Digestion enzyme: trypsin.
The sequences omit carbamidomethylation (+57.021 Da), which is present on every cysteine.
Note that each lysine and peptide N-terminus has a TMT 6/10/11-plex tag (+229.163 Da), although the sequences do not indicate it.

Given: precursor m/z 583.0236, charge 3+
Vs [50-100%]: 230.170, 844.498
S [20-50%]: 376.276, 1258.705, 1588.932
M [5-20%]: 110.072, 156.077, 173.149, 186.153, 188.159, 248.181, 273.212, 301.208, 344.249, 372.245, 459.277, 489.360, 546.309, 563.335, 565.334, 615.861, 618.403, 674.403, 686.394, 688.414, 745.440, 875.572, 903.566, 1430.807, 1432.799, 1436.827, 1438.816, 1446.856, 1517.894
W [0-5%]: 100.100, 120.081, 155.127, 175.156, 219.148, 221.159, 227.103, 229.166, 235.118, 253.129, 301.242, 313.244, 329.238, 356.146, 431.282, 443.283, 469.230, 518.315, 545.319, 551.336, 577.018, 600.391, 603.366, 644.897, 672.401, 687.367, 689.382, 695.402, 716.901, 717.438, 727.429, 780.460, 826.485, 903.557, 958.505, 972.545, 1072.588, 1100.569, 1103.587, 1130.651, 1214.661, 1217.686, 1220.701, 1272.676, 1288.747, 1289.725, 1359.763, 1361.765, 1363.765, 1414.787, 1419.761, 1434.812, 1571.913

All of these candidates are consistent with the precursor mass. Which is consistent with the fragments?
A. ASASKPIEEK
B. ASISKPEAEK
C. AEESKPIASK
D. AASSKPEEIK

Answer: D (AASSKPEEIK).

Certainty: almost certain
Fragment matches:
230.170  tag ion
844.498  y_5
376.276  y_1
1258.705  b_8
489.360  y_2
301.208  b_1
875.572  a_5
903.566  b_5
372.245  b_2
618.403  y_3
273.212  a_1
459.277  b_3
1446.856  y_9
546.309  b_4
565.334  b_7^2+
686.394  b_9^2+
688.414  y_8^2+
344.249  a_2
356.146  int PEE
644.897  y_7^2+
431.282  a_3
518.315  a_4
443.283  b_5-H2O^2+
603.366  int ASSK
600.391  y_3-H2O
227.103  int PE
469.230  int PEEI
826.485  y_5-H2O
577.018  p-H2O^3+